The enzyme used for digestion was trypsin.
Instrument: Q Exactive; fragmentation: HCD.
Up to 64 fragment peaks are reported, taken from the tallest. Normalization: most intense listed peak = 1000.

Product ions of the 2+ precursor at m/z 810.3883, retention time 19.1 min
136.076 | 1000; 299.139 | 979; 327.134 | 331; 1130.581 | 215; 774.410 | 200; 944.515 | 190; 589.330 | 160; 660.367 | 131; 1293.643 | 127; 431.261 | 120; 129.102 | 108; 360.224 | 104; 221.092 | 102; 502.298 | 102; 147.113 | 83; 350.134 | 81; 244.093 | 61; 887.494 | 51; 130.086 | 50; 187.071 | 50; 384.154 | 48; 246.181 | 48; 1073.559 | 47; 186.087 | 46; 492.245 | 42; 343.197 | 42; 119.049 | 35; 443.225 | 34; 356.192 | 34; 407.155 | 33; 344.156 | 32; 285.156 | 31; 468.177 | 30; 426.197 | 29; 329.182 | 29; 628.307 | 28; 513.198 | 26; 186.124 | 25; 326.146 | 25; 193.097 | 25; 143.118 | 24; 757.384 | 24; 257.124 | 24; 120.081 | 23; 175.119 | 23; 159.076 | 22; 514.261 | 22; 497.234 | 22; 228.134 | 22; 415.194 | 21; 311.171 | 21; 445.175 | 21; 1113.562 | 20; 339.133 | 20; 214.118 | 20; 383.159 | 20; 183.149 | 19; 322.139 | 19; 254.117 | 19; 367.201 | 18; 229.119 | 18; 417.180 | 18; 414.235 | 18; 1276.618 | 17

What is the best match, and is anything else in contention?
YYYADGLSANAANVK
Conf.: secure

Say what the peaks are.
y1 (147.113), y2 (246.181), y3 (360.224), y4 (431.261), y5 (502.298), y8 (774.410), y9 (887.494), y10 (944.515), y12 (1130.581), y13 (1293.643), b2 (327.134), y1-H2O (129.102), y1-NH3 (130.086), y3-NH3 (343.197), y4-NH3 (414.235), y8-NH3 (757.384), y12-NH3 (1113.562), y13-NH3 (1276.618), a2 (299.139), int. SA (159.076), int. AN (186.087), int. NV-CO (186.124), int. AD (187.071), int. NV (214.118), int. ADG (244.093), int. ANA (257.124), int. ANV (285.156), int. GLSA (329.182), int. SANA (344.156), int. YAD (350.134), int. AANV (356.192), int. YADG (407.155), int. YYAD (513.198), imm Y (136.076)

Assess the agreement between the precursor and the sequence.
Theory gives m/z 810.3886; the error is then -0.4 ppm.